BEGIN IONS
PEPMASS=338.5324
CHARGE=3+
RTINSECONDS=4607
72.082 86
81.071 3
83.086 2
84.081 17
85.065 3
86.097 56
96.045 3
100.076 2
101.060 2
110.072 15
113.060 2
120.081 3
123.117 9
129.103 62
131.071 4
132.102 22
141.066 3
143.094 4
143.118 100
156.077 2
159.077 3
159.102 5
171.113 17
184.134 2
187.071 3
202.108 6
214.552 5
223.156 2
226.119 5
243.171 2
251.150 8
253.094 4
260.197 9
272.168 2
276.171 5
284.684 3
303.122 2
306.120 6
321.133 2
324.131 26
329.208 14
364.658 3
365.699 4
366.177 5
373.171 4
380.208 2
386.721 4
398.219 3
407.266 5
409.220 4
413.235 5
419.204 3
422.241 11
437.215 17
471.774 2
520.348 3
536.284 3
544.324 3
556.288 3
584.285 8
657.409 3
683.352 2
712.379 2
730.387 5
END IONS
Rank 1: AVADHLFKL (prob. 99%)
Mods: none
Theoretical neutral mass: 1012.5706 Da
Taxon: Homo sapiens
Observed mass: 1012.575 Da
Order not shown by the fragments: none
Peak labels:
immonium V	72.082
immonium K-NH3	84.081
immonium L/I	86.097
immonium H	110.072
immonium F	120.081
y1	132.102
a2	143.118
internal AD-CO	159.077
b2	171.113
internal AD	187.071
internal HL-CO	223.156
y2-NH3	243.171
internal HL	251.150
internal DH	253.094
y2	260.197
internal FK	276.171
internal ADH	324.131
y5 2+	329.208
internal DHL	366.177
y6 2+	386.721
internal HLF	398.219
y3	407.266
y7-H2O 2+	413.235
y7 2+	422.241
internal ADHL	437.215
y8 2+	471.774
y4	520.348
y5	657.409

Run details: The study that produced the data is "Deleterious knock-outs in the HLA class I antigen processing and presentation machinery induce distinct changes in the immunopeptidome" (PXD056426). The biological source of the sample is Homo sapiens. The study examines how knocking out single genes of the HLA class I antigen processing and presentation machinery (B2M, TAP1, TAP2, TAPBP, IRF2, PDIA3, ERAP1, GANAB, SPPL3, CANX, CALR) in isogenic HAP1 cells changes the presented immunopeptidome compared with wild type cells. Three biological replicates per clone were immunoprecipitated for HLA-I peptides and measured by DDA and DIA, alongside shotgun proteomics. Sample details: strain: HAP1; material: cultured cells; extract: HLA class I immunopeptides (W6/32 immunoprecipitation). The peptides were analyzed without enzymatic digestion. Instrument used: Q Exactive HF. Fragmentation used: HCD.